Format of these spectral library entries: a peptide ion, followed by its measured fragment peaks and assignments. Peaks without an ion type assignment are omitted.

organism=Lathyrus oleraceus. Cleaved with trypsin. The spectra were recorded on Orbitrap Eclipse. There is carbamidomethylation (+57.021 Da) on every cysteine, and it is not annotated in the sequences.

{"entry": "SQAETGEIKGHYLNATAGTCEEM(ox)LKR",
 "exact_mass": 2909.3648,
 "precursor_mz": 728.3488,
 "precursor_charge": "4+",
 "mzs": [136.075, 173.092, 175.119, 199.071, 201.087, 216.098, 269.126, 270.108, 287.135, 288.119, 399.150, 402.214, 416.180, 491.226, 538.267, 563.333, 570.268, 605.781, 624.308, 628.378, 656.311, 692.372, 699.342, 716.843, 748.851, 757.422, 798.724, 805.396, 821.419, 832.409, 832.743, 875.424, 899.103, 899.439, 917.453, 956.481, 981.457, 984.470, 1018.497, 1048.006, 1048.505, 1075.519, 1082.489, 1139.520, 1146.563, 1210.560, 1247.614, 1311.604, 1318.644, 1496.681],
 "intensities": [13, 15, 33, 15, 10, 100, 8, 10, 31, 10, 12, 23, 7, 8, 9, 11, 15, 14, 7, 7, 18, 19, 15, 10, 10, 9, 14, 15, 17, 15, 25, 10, 26, 56, 18, 7, 30, 18, 8, 9, 15, 35, 14, 49, 23, 31, 12, 14, 8, 8],
 "assignment": ["Y immonium", "AT internal", "y1", "b2-NH3", "AE internal", "b2", "b3-H2O", "b3-NH3", "b3", "ETG internal", "b4-NH3", "y6-H2O++", "b4", "y7++", "y9-CH4SO++", "y4", "y9++", "y10++", "y11-CH4SO++", "y5-CH4SO", "y11++", "y5", "b13-NH3++", "y13-CH4SO++", "y13++", "y6-CH4SO", "y21+++", "y14++", "y6", "y22+++", "y22+++ M+1", "y23+++", "y24+++", "y24+++ M+1", "y7-CH4SO", "b19-H2O++", "y7", "b10-NH3", "y8-CH4SO", "y18++", "y18++ M+1", "y9-CH4SO", "y8", "y9", "y10-CH4SO", "y10", "y11-CH4SO", "y11", "y12-CH4SO", "y13"]}
How sure: confident, 99%

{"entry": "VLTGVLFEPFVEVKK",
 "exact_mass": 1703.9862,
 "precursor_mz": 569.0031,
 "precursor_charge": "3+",
 "mzs": [102.055, 120.081, 129.102, 130.086, 131.081, 147.113, 159.076, 185.165, 187.144, 213.160, 215.139, 217.134, 228.171, 229.118, 233.165, 240.135, 245.129, 249.124, 257.198, 258.145, 261.160, 270.182, 275.208, 277.119, 314.208, 328.186, 343.235, 344.197, 353.219, 357.215, 371.230, 374.277, 376.188, 390.204, 414.753, 417.253, 423.759, 442.304, 452.288, 470.298, 473.241, 479.275, 485.311, 503.320, 561.815, 565.372, 572.310, 583.382, 602.389, 618.357, 696.401, 696.904, 700.403, 712.440, 746.926, 747.427, 749.458, 828.497, 841.482, 846.509, 957.540, 975.551, 1104.608, 1122.620, 1235.704],
 "intensities": [5, 27, 17, 3, 3, 6, 8, 78, 3, 23, 4, 9, 4, 4, 14, 3, 8, 4, 2, 38, 9, 6, 10, 9, 3, 2, 8, 8, 7, 4, 15, 11, 4, 5, 2, 2, 25, 3, 4, 6, 20, 8, 4, 16, 3, 10, 15, 4, 17, 8, 2, 3, 7, 10, 6, 9, 14, 2, 8, 100, 10, 30, 2, 42, 20],
 "assignment": ["E immonium", "F immonium", "y1-H2O", "y1-NH3", "TG-CO internal", "y1", "TG internal", "a2", "LT-CO internal", "b2", "LT internal", "PF-CO internal", "VK internal", "VE internal", "LF-CO internal", "TGV-H2O internal", "PF internal", "FE-CO internal", "y2-H2O", "TGV internal", "LF internal", "GVL internal", "y2", "FE internal", "b3", "VEV internal", "a4", "PFV internal", "b4-H2O", "EVK internal", "b4", "y3", "FVE internal", "LFE internal", "y7-H2O++", "GVLF internal", "y7++", "a5", "b5-H2O", "b5", "EPFV internal", "y8-H2O++", "y4-H2O", "y4", "y9++", "b6-H2O", "PFVEV internal", "b6", "y5", "y10++", "y12++", "y12++ M+1", "PFVEVK internal", "b7-H2O", "y13++", "y13++ M+1", "y6", "y7-H2O", "b8-H2O", "y7", "y8-H2O", "y8", "y9-H2O", "y9", "y10"]}
How sure: confident, 99%

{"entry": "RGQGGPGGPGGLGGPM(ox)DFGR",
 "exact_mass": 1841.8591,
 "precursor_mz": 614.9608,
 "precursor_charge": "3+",
 "mzs": [127.086, 155.081, 175.118, 212.102, 232.140, 269.123, 296.651, 297.144, 305.656, 325.187, 325.654, 334.167, 337.667, 342.189, 359.138, 360.121, 366.178, 369.666, 379.209, 382.208, 382.694, 394.687, 398.176, 399.209, 402.199, 402.692, 411.205, 426.687, 430.710, 431.203, 439.715, 456.232, 483.230, 487.250, 494.235, 496.256, 515.763, 524.770, 544.273, 553.282, 556.778, 577.273, 582.311, 588.778, 608.957, 610.306, 617.289, 639.333, 641.272, 650.300, 667.328, 674.326, 694.327, 731.348, 738.325, 788.369, 793.408, 795.346, 821.401, 850.430, 852.366, 861.395, 878.423, 901.452, 958.474, 963.510, 965.450, 991.506, 1015.494, 1020.531, 1022.473, 1048.528, 1077.555, 1079.493, 1105.549, 1176.541],
 "intensities": [3, 4, 3, 11, 7, 2, 2, 4, 5, 2, 3, 9, 9, 2, 2, 2, 4, 44, 21, 2, 7, 2, 17, 2, 9, 4, 21, 16, 7, 5, 19, 14, 4, 3, 16, 3, 5, 4, 2, 2, 5, 4, 3, 18, 18, 15, 3, 11, 9, 2, 82, 15, 2, 16, 23, 65, 2, 24, 14, 9, 97, 2, 100, 7, 6, 23, 10, 24, 8, 4, 10, 16, 2, 10, 12, 3],
 "assignment": ["GP-CO internal", "GP internal", "y1", "GGP internal", "y2", "GGPG internal", "b7-H2O++", "b7-NH3++", "b7++", "PGGL internal", "b8-NH3++", "b8++", "y6-CH4SO++", "b3", "GGPM(ox) internal", "PM(ox)D internal", "y7-CH4SO++", "y6++", "y3", "PGGLG internal", "b9++", "y8-CH4SO++", "y7++", "b4", "b10-H2O++", "b10-NH3++", "b10++", "y8++", "b11-H2O++", "b11-NH3++", "b11++", "b5", "y9++", "b12-H2O++", "y4", "b12++", "b13-H2O++", "b13++", "b14-H2O++", "b6", "y12-CH4SO++", "y5-CH4SO", "a7", "y12++", "prec-H2O+++", "b7", "y13++", "a8", "y5", "b8-NH3", "b8", "y6-CH4SO", "y15++", "y7-CH4SO", "y6", "y8-CH4SO", "a10", "y7", "b10", "a11", "y8", "b11-NH3", "b11", "y9-CH4SO", "y10-CH4SO", "a12", "y9", "b12", "y11-CH4SO", "a13", "y10", "b13", "a14", "y11", "b14", "y12"]}
How sure: confident, 99%